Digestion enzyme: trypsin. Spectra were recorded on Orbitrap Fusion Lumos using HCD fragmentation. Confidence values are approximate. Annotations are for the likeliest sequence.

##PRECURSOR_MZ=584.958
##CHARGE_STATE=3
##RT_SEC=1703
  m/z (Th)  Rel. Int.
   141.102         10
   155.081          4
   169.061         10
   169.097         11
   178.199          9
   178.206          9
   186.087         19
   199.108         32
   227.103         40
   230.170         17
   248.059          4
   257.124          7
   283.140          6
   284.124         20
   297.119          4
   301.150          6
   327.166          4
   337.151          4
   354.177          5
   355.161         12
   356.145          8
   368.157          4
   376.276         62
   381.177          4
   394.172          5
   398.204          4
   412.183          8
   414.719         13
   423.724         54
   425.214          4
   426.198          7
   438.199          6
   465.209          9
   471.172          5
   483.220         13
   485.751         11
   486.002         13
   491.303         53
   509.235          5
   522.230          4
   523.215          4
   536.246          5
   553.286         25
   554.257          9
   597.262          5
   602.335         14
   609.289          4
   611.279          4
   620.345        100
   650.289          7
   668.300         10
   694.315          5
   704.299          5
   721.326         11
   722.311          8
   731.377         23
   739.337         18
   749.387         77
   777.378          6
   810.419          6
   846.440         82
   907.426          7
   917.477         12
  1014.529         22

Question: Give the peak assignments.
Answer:
* 141.102 = int AP-CO
* 155.081 = int GP
* 169.061 = b2-NH3
* 169.097 = int AP
* 186.087 = b2
* 199.108 = int PE-CO
* 227.103 = int PE
* 230.170 = whole tag
* 257.124 = b3
* 284.124 = int GPE
* 297.119 = b4-NH3
* 354.177 = int QAGP
* 355.161 = int AGPE
* 356.145 = int PEE
* 376.276 = y1
* 394.172 = b5-NH3
* 414.719 = y5-H2O++
* 423.724 = y5++
* 426.198 = int PEGAA
* 471.172 = int PEED
* 491.303 = y2
* 522.230 = b6-H2O
* 523.215 = b6-NH3
* 597.262 = b7
* 602.335 = y3-H2O
* 620.345 = y3
* 650.289 = b8-H2O
* 668.300 = b8
* 721.326 = b9-H2O
* 722.311 = b9-NH3
* 731.377 = y4-H2O
* 739.337 = b9
* 749.387 = y4
* 846.440 = y5
* 907.426 = b11
* 917.477 = y6
* 1014.529 = y7

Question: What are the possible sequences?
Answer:
1. GQAGPEGAAPAPEEDK(tmt)	99%

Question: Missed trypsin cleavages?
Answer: Count: 0.

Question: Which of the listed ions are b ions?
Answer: b2, b3, b7, b8, b9 and b11.